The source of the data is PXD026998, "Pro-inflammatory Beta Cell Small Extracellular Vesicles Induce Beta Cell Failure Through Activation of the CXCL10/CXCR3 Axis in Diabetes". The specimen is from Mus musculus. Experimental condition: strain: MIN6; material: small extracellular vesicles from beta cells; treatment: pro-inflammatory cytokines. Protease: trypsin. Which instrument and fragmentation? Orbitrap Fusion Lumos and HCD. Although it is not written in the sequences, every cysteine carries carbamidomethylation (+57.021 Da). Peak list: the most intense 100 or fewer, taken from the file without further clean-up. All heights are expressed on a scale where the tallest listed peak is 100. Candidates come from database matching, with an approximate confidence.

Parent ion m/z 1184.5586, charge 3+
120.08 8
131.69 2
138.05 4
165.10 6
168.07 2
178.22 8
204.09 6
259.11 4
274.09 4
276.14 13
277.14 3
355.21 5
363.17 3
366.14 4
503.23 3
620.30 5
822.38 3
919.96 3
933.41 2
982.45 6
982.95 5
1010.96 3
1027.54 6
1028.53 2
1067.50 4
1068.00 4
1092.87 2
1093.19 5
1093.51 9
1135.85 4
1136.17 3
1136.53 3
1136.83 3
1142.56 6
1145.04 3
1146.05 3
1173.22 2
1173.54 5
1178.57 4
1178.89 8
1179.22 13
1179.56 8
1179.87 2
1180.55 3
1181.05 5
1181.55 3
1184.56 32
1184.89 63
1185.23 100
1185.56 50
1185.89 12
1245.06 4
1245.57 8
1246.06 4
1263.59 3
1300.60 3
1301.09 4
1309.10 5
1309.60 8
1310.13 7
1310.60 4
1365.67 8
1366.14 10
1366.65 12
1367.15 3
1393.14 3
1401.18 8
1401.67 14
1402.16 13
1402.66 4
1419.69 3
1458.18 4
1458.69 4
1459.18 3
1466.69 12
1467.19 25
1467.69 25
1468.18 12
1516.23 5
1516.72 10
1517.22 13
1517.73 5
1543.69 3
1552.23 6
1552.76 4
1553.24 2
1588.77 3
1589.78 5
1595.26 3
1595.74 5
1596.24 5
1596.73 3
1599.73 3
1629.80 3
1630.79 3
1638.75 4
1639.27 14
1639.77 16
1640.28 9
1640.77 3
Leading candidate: FQSSAVMALQEASEAYLVGLFEDTNLCAIHAK + a calcium ion in place of two protons (+37.947 Da) (site open)
Est. probability: 40%
Lower-ranked matches: none of these (60%)
Peak annotations: 120.08 is imm(F) | 259.11 is b2-NH3 | 276.14 is b2 | 277.14 is b2 isotope | 355.21 is y3 | 363.17 is b3 | 503.23 is b5-H2O | 620.30 is b6 | 822.38 is b8 | 1027.54 is y9 | 1136.53 is y20-NH3++ | 1142.56 is y10 | 1145.04 is y20++ | 1178.57 is parent-H2O+++ | 1178.89 is parent-H2O+++ isotope | 1179.22 is parent-H2O+++ 2nd isotope | 1179.56 is parent-H2O+++ 3rd isotope | 1184.56 is parent+++ | 1184.89 is parent+++ isotope | 1185.23 is parent+++ 2nd isotope | 1185.56 is parent+++ 3rd isotope | 1245.06 is y22++ | 1245.57 is b12-H2O | 1263.59 is b12 | 1300.60 is y23-NH3++ | 1301.09 is y23-NH3++ isotope | 1309.10 is y23++ | 1309.60 is y23++ isotope | 1365.67 is y24++ | 1401.18 is y25++ | 1458.18 is y26-NH3++ | 1458.69 is y26-NH3++ isotope | 1459.18 is y26-NH3++ 2nd isotope | 1466.69 is y26++ | 1467.19 is y26++ isotope | 1467.69 is y26++ 2nd isotope | 1468.18 is y26++ 3rd isotope | 1516.23 is y27++ | 1516.72 is y27++ isotope | 1517.22 is y27++ 2nd isotope | 1517.73 is y27++ 3rd isotope | 1588.77 is y14 | 1589.78 is y14 isotope | 1595.26 is y29++ | 1638.75 is y30++